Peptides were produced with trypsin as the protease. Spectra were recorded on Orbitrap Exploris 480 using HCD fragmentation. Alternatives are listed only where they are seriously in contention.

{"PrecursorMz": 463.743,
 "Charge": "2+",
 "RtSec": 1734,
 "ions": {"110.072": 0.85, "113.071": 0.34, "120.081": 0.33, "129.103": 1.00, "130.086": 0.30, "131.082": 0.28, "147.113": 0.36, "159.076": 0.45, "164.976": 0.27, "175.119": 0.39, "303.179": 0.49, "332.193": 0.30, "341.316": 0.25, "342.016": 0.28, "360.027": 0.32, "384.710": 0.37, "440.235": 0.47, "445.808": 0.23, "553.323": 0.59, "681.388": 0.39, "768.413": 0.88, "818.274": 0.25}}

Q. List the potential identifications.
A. GTSQLHQR [0.99]

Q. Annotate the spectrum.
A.
Imm-H: 110.072
a(2)+: 131.082
b(2)+: 159.076
y(1)+: 175.119
y(2)+: 303.179
y(6)++: 384.710
y(3)+: 440.235
y(4)+: 553.323
y(5)+: 681.388
y(6)+: 768.413

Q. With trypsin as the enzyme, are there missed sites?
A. No, none.

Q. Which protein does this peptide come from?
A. Coiled-coil domain-containing protein 93 (Ccdc93, Q7TQK5), residues 310 to 317.